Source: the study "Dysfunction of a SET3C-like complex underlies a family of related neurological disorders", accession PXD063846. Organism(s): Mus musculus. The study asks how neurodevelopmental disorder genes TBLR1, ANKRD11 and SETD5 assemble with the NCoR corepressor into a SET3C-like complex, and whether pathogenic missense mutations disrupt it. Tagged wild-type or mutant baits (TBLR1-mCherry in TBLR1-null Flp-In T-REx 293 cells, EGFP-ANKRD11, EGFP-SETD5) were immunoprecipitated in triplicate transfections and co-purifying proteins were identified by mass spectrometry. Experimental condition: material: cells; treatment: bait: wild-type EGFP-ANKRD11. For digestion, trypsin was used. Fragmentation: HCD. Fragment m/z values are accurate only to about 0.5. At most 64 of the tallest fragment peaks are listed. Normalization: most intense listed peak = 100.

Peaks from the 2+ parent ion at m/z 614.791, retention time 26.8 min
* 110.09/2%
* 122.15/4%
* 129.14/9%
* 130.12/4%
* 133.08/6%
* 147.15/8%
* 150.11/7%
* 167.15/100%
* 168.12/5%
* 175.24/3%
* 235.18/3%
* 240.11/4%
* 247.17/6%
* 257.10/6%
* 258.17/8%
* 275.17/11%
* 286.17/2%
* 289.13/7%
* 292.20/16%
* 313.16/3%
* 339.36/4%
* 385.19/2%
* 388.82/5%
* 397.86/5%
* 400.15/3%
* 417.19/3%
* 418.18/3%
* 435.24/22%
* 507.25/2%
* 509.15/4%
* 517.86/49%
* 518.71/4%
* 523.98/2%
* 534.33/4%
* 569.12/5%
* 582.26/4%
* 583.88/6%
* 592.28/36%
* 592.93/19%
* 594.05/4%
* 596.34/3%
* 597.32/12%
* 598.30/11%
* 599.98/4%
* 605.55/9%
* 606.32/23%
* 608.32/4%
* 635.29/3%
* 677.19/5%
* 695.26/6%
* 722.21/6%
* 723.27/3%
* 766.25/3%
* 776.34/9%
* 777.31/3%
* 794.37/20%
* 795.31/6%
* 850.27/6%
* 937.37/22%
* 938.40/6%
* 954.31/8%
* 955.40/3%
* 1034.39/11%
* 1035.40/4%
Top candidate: H(cam)PSQSTVC(cam)QK
Conf.: likely
Other possibilities: (cam)-HPSQSTVC(cam)QK - long shot
Species: Mus musculus
Fragment ions for the leading candidate: 147.15 (y1), 275.17 (y2), 435.24 (y3), 534.33 (y4), 635.29 (y5), 722.21 (y6), 850.27 (y7), 937.37 (y8), 1034.39 (y9), 517.86 (y9(2+)), 292.20 (b2), 507.25 (b4), 695.26 (b6), 794.37 (b7), 954.31 (b8), 129.14 (y1-H2O), 257.10 (y2-H2O), 258.17 (y2-NH3), 418.18 (y3-NH3), 677.19 (b6-H2O), 776.34 (b7-H2O), 167.15 (a1), 605.55 (parent-H2O(2+)), 723.27 (y6 iso1), 795.31 (b7 iso1), 938.40 (y8 iso1), 955.40 (b8 iso1), 1035.40 (y9 iso1)